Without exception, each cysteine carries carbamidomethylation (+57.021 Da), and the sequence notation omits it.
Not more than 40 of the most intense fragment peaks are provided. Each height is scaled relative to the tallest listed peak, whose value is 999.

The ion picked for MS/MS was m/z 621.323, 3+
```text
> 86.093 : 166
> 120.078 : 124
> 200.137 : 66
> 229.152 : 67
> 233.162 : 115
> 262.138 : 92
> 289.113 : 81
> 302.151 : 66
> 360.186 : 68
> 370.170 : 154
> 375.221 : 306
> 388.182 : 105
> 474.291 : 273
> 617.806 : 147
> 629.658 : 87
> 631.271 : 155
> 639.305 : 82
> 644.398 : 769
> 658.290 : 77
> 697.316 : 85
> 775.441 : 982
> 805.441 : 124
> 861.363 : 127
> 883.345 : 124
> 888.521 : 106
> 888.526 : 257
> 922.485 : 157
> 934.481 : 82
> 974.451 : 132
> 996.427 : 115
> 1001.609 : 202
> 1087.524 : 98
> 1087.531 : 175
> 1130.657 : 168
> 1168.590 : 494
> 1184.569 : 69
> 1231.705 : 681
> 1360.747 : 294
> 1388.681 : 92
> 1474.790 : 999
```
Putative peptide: SGGSVNETELIMGLVIDK
Estimated probability: 99%
Elemental formula: C79H136N20O29S
Matched intensity: 69%
Bonds covered: 12 of 17
From protein: Thermosome subunit alpha (CPM_1359, A0A1N5VEY8)
Precursor neutral mass: 1860.947 Da
Assigned peaks:
```text
> 86.093 : 166 "unassigned"
> 120.078 : 124 "unassigned"
> 200.137 : 66 "unassigned"
> 229.152 : 67 "unassigned"
> 233.162 : 115 "unassigned"
> 262.138 : 92 "y2"
> 289.113 : 81 "b4"
> 302.151 : 66 "unassigned"
> 360.186 : 68 "a5"
> 370.170 : 154 "b5-H2O"
> 375.221 : 306 "y3"
> 388.182 : 105 "b5"
> 474.291 : 273 "y4"
> 617.806 : 147 "unassigned"
> 629.658 : 87 "unassigned"
> 631.271 : 155 "b7"
> 639.305 : 82 "unassigned"
> 644.398 : 769 "y6"
> 658.290 : 77 "unassigned"
> 697.316 : 85 "unassigned"
> 775.441 : 982 "y7"
> 805.441 : 124 "unassigned"
> 861.363 : 127 "b9"
> 883.345 : 124 "unassigned"
> 888.521 : 106 "y8"
> 888.526 : 257 "unassigned"
> 922.485 : 157 "unassigned"
> 934.481 : 82 "unassigned"
> 974.451 : 132 "b10"
> 996.427 : 115 "unassigned"
> 1001.609 : 202 "y9"
> 1087.524 : 98 "b11"
> 1087.531 : 175 "unassigned"
> 1130.657 : 168 "y10"
> 1168.590 : 494 "unassigned"
> 1184.569 : 69 "unassigned"
> 1231.705 : 681 "y11"
> 1360.747 : 294 "y12"
> 1388.681 : 92 "b14"
> 1474.790 : 999 "y13"
```

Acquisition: The sample originates from Cuniculiplasma divulgatum. The study asks how the acidophilic archaeon Cuniculiplasma divulgatum responds to a short cold shock. Triplicate exponential cultures grown at 37 °C were split; one half was placed at 0 °C for 3 h while the other half stayed at 37 °C, and intracellular proteomes were compared by label-free quantification. Conditions of this sample: strain: S5 (JCM 30642T); material: cells; medium: modified DSMZ medium 88. Protein cleavage by trypsin.